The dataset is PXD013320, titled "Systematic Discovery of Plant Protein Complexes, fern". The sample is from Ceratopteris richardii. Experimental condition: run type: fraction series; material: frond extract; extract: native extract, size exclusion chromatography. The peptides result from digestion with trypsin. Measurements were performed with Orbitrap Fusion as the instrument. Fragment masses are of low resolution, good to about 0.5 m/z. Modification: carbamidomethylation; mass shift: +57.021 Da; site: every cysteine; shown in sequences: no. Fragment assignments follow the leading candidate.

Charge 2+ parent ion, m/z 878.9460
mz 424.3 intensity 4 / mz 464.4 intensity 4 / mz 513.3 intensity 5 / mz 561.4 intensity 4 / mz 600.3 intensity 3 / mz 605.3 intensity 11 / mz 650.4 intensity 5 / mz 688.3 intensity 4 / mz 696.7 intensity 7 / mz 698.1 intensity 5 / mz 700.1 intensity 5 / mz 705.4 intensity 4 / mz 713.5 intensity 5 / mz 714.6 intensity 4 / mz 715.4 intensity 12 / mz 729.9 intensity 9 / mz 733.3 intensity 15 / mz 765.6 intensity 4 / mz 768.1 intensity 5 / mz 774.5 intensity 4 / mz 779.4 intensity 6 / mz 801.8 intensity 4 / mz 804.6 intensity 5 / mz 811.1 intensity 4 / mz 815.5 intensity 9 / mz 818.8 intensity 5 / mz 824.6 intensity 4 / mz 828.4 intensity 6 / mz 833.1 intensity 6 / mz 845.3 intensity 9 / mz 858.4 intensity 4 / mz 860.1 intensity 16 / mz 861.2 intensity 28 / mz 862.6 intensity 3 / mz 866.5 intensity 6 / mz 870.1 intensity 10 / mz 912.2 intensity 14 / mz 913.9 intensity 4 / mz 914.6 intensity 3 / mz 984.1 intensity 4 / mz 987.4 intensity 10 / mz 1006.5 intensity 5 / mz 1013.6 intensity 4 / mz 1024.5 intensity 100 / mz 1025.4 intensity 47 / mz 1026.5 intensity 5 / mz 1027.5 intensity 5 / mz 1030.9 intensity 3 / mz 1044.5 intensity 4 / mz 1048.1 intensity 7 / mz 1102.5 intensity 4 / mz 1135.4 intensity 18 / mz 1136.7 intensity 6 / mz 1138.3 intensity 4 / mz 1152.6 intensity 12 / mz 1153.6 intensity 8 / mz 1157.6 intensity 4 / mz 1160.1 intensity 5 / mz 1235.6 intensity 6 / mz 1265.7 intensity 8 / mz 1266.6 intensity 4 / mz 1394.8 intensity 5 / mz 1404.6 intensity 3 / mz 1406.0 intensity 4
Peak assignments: 513.3 (y5) | 600.3 (y6) | 828.4 (y8) | 1024.5 (y10) | 1152.6 (y11) | 1265.7 (y12) | 1394.8 (y13) | 779.4 (y14^2) | 605.3 (b6) | 733.3 (b7) | 1044.5 (b10) | 1157.6 (b11) | 1006.5 (y10-H2O) | 715.4 (b7-H2O) | 705.4 (a7) | 870.1 (precursor-H2O^2) | 1025.4 (y10 13C) | 1153.6 (y11 13C) | 1266.6 (y12 13C)
Hits:
- GAAYELQPVDLSTGAHK (99%)
Modified residues: none | Molecular formula: C77H121N21O26 | Precursor error: -1.0 ppm | Matched intensity: 49% | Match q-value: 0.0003 | Precursor neutral mass: 1755.877 Da